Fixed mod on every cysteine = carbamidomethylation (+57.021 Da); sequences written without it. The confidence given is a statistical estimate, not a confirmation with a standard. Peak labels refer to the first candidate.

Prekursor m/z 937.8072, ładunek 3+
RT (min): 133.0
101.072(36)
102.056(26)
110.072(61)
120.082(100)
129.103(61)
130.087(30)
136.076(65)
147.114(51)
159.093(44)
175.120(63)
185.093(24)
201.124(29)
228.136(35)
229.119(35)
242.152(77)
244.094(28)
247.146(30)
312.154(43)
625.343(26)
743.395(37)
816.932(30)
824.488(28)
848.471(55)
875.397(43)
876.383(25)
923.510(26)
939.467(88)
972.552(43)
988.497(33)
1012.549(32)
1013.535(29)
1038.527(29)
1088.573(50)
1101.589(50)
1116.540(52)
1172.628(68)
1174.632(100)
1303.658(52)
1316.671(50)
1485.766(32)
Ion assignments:
175.12	y1 +R
625.34	y5
923.51	y8 +NAL
1038.53	y9 +D
875.40	b7
1116.54	b9 +LQ
101.07	Imm-Q
102.06	Imm-E
110.07	Imm-H
Best hit: LRDTEMELQITNESLDNALAELHR
How sure: 0.90
Modified residues: none
Theoretical neutral mass: 2810.3869 Da
Intensity explained: 20%
Protein match: Sla2p (SLA2, A0A1D8PRF5)
Order not fixed by the main ion series: L1-E7, L8-Q9, I10-L15, N17-L19, A20-H23

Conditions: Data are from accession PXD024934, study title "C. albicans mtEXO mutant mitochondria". In terms of species, the sample is from Candida albicans. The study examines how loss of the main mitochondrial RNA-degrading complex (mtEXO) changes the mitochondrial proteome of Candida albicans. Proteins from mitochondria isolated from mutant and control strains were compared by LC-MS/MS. Sample details: material: isolated mitochondria; extract: FASP trypsin digest. Enzyme: trypsin. Recorded with HCD fragmentation (instrument: LTQ Orbitrap Elite).